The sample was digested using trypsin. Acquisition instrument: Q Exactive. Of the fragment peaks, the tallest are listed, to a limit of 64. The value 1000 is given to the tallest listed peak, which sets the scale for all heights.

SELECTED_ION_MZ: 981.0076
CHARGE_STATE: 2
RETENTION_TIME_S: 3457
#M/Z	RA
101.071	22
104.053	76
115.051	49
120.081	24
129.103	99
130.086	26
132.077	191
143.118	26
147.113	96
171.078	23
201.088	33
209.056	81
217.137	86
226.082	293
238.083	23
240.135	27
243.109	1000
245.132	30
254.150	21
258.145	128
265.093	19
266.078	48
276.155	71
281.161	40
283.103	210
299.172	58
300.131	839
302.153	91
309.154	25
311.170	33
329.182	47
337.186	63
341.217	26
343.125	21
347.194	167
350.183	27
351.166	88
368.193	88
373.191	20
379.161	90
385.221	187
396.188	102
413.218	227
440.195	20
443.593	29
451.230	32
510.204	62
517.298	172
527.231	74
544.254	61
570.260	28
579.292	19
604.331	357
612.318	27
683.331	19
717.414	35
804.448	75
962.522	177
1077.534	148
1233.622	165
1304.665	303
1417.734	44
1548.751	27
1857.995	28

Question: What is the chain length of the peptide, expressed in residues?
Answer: Number of residues: 20.

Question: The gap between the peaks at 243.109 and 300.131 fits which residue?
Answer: gap=57.022; residue=glycine (G); residue mass=57.021

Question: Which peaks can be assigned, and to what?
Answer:
147.113,y1 +K
276.155,y2 +E
347.194,y3 +A
517.298,y5 +GI
604.331,y6 +S
717.414,y7 +I
804.448,y8 +S
962.522,y10 +GT
1077.534,y11 +D
1233.622,y13 +GV
1304.665,y14 +A
1417.734,y15 +I
243.109,b2 +NQ
300.131,b3 +G
413.218,b4 +I
544.254,b5 +M
129.103,y1-H2O
130.086,y1-NH3
258.145,y2-H2O
329.182,y3-H2O
226.082,b2-NH3
283.103,b3-NH3
396.188,b4-NH3
527.231,b5-NH3
385.221,a4
201.088,int. AE
217.137,int. IM-CO
245.132,int. IM
299.172,int. QGI
302.153,int. GIM
341.217,int. IAGV
373.191,int. MIAG
101.071,Imm-Q
104.053,Imm-M

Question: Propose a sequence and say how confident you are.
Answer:
* NQGIMIAGVDGTSISGIAEK 0.99